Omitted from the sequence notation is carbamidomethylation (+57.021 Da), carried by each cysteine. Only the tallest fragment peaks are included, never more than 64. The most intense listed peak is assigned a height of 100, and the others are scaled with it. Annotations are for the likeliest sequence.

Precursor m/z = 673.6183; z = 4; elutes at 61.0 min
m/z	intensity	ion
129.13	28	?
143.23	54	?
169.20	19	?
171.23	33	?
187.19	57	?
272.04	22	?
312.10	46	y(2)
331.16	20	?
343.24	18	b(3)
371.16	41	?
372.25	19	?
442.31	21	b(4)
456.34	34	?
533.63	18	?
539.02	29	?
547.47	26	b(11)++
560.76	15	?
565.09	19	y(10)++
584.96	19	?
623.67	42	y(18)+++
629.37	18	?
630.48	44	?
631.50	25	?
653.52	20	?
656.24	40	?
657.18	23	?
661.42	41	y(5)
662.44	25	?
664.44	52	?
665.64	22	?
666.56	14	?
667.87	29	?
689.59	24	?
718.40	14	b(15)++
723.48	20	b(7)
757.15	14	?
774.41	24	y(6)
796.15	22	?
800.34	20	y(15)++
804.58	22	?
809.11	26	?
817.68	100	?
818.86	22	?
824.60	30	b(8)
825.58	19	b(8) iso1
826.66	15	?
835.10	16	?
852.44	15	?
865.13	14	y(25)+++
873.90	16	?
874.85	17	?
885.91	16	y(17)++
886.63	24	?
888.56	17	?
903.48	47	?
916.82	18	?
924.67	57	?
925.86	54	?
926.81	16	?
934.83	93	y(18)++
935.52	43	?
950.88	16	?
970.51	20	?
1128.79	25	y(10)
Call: VKDVPALTPGDAASLKPGTVLFSDHR (secure, 99%)
Formula: C120H195N33O37 | Calculated mass: 2690.4392 Da | Mass error: +1.8 ppm | Share of listed intensity explained: 27% | Precursor neutral mass: 2690.444 Da | Stretches of unproven order: K2-D3, P5-L7, G10-D11, A12-L15, P17-V20, F22-D24, H25-R26

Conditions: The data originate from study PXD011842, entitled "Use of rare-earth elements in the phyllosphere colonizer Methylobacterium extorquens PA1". Biological source: Methylorubrum extorquens PA1. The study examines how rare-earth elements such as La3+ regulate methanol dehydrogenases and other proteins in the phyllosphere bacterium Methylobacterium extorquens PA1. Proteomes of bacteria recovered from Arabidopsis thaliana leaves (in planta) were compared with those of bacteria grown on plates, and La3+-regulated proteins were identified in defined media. Recorded for this sample: strain: PA1; material: bacterial cells; setting: in planta (Arabidopsis thaliana phyllosphere). The digesting enzyme was trypsin. Acquisition: HCD on Orbitrap Fusion. Fragment masses are of low resolution, good to about 0.5 m/z.